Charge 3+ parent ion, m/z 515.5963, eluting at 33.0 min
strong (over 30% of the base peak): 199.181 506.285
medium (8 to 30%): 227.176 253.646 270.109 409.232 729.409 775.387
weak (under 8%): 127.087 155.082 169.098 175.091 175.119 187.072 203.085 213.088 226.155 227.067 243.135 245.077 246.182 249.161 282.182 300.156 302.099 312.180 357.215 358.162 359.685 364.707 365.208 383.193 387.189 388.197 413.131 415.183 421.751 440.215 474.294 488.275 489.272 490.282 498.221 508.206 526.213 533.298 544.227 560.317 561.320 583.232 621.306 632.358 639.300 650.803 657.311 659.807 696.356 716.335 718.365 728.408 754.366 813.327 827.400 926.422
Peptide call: LLEDEGLGPDPPHR
P(correct): 99%
Formula: C67H105N19O23; Intensity explained: 68%
Fragment ions: 506.29 y4 | 199.18 a2 | 227.18 b2 | 775.39 y7 | 409.23 y3 | 270.11 internal GPD | 253.65 y4^2 | 213.09 internal PD | 175.12 y1 | 127.09 internal GP-CO | 718.37 y6 | 302.10 internal DEG | 659.81 y12^2 | 187.07 internal EG | 657.31 b6 | 388.20 y7^2 | 245.08 internal ED | 415.18 internal DEGL | 488.28 y4-H2O | 312.18 y2 | 227.07 internal ED-H2O | 358.16 internal LED | 243.14 internal LE | 650.80 y12-H2O^2 | 359.69 y6^2 | 383.19 internal LGPD | 639.30 b6-H2O | 155.08 internal GP | 300.16 internal EGL | 621.31 y5

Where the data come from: The analysed material came from Homo sapiens. Fragmentation method: HCD.